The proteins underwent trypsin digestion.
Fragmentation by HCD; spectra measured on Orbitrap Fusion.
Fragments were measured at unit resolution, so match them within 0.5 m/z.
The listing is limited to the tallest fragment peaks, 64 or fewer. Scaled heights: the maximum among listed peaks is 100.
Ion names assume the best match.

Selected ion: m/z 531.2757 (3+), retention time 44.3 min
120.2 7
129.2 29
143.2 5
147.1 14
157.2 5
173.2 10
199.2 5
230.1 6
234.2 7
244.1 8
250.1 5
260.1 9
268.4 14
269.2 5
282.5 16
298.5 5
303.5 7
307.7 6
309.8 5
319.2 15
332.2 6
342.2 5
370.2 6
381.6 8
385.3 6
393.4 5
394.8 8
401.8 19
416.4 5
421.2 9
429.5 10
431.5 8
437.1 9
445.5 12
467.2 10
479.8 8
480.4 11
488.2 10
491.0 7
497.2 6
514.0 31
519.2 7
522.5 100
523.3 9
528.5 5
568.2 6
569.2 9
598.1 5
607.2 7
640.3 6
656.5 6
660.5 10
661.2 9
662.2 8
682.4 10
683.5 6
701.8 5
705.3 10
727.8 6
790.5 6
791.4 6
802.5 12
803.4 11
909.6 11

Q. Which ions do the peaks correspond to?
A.
147.1	y1
519.2	y5
260.1	y5²⁺
705.3	y6
802.5	y7
401.8	y7²⁺
370.2	b4
467.2	b5
234.2	b5²⁺
661.2	b7
790.5	b8
129.2	b2 or y1-H2O

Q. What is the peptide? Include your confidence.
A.
#1 AGIKPPPEPWGDAEK (confidence 0.99)

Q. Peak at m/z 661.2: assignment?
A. Ion b7 is the peak at m/z 661.2: the first 7 residues (AGIKPPP), charge 1+.

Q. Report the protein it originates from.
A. Xanthine dehydrogenase family protein molybdopterin-binding subunit (KEC54_04175, A0AAX3WJ25), residues 163 to 177 (shared; other genes: 1).

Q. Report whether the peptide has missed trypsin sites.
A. Missed sites: 0.